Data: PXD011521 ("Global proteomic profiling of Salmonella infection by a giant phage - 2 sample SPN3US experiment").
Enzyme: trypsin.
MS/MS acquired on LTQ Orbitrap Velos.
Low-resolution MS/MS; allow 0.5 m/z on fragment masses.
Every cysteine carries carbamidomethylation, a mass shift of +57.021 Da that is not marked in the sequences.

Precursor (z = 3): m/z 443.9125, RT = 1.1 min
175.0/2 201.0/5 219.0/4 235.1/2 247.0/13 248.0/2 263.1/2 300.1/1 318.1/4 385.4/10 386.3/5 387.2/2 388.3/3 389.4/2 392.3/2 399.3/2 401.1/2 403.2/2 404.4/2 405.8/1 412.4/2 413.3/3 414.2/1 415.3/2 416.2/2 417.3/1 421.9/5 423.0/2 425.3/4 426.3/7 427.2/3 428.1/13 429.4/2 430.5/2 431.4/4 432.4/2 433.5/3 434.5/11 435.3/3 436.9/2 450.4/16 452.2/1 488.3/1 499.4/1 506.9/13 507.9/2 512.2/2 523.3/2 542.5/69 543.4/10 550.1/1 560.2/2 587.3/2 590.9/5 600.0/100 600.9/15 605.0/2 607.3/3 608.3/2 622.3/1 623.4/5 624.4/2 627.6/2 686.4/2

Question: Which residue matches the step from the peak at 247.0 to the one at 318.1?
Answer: For a gap of 71.1, the match is alanine (A), with residue mass 71.0.

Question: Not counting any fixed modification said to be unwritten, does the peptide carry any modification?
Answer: No, none.

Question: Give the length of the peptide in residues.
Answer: It contains 11 residues.

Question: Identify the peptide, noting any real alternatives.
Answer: MDALELLVNRR
P(correct): 99%
Not ruled out: none

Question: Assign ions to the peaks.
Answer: 450.4 [y7++] | 506.9 [y8++] | 542.5 [y9++] | 600.0 [y10++] | 247.0 [b2] | 318.1 [b3] | 431.4 [b4] | 428.1 [y3-NH3] | 434.5 [b8-H2O++] | 219.0 [a2]